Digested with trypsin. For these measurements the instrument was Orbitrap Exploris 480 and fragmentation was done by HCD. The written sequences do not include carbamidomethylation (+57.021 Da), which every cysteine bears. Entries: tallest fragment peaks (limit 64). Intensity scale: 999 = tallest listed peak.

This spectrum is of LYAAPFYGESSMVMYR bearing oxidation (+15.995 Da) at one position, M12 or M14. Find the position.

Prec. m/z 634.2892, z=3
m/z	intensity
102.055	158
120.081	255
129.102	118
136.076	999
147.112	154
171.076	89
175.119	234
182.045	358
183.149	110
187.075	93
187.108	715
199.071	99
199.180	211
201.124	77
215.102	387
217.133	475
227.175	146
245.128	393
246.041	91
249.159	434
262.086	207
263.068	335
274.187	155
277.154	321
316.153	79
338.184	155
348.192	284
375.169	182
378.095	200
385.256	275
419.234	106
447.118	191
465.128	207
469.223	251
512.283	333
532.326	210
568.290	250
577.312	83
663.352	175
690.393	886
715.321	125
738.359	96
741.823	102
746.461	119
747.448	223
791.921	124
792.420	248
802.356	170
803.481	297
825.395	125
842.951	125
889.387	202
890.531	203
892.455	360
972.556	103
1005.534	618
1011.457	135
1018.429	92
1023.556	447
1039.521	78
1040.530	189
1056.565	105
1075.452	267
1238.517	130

The assignment to M12 agrees with y3 at 469.223 and y4 at 568.290, while the assignment to M14 does not. Modified at M12: LYAAPFYGESSM(ox)VMYR.

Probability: 99%
Peak annotations: y1 at 175.119, y2 at 338.184, y3 at 469.223, y4 at 568.290, y5 at 715.321, y6 at 802.356, y7 at 889.387, y8 at 1018.429, y9 at 1075.452, y10 at 1238.517, y12²⁺ at 741.823, b2 at 277.154, b3 at 348.192, b6 at 663.352, y6-CH4SO at 738.359, y7-CH4SO at 825.395, y9-CH4SO at 1011.457, a2 at 249.159, imm. E at 102.055, imm. F at 120.081, imm. Y at 136.076
Apparently also in the isolation window: DM(ox)DSLGTFPLR (2+, m/z 634.30): b2 at 263.068, b3 at 378.095, y3 at 385.256, b4 at 465.128, y4 at 532.326, y6 at 690.393, y7 at 803.481, y9 at 1005.534